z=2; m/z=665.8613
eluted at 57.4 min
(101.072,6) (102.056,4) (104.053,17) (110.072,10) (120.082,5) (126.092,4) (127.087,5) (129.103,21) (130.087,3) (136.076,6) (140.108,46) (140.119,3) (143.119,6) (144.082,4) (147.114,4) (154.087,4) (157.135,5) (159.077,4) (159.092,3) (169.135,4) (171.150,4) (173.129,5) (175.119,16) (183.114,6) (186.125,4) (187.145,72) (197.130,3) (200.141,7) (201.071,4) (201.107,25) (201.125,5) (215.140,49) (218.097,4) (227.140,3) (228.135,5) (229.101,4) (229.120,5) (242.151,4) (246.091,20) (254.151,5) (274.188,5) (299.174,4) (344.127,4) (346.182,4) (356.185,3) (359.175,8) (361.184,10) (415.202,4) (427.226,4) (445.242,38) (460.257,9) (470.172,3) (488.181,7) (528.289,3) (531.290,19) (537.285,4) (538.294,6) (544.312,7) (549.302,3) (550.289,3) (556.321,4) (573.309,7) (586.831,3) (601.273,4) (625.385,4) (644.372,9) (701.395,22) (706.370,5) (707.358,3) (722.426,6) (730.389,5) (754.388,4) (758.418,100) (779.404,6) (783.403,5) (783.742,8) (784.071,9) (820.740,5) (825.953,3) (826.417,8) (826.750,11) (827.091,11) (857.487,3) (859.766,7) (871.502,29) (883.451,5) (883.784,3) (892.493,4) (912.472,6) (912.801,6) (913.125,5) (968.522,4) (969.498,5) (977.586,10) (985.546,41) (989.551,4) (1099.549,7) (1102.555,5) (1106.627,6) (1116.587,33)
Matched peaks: y3+ +ARD (361.18); y4+ +V (460.26); y5+ +A (531.29); y6+ +L (644.37); y7+ +G (701.40); y8+ +G (758.42); y9+ +L (871.50); y10+ +N (985.55); y11+ +M (1116.59); b2+ +TL (215.14); b3+ +M (346.18); b5+ +NL (573.31); y10-NH3+ (968.52); y11-NH3++ (550.29); b2-H2O+ (197.13); b8-NH3+ (783.40); a2+ (187.15); NL-CO internal (200.14); MN-CO internal (218.10); NL internal (228.14); GLA internal (242.15); MN internal (246.09); GGLA internal (299.17); LMN internal (359.18); imm(M) (104.05)
Likeliest peptide: TLMNLGGLAVARD [0.99]
Mods: none
Calculated monoisotopic mass: 1329.7075 Da
Explained intensity: 49%
Cleavages seen: 9 of 12
Protein match: Transgelin-2 (TAGLN2, P37802)
Precursor neutral mass: 1329.708 Da
Order taken from the database: T1-L2, A11-D13

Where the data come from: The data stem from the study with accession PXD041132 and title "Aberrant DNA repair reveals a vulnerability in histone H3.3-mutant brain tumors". The specimen is from Homo sapiens. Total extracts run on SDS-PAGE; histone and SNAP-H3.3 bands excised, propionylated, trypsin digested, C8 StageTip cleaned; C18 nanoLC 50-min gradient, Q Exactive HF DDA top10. Sample conditions: strain: U2OS; material: cells (histone gel bands from total extract). The enzyme used for digestion was trypsin. Fragmentation: HCD; instrument: Q Exactive HF.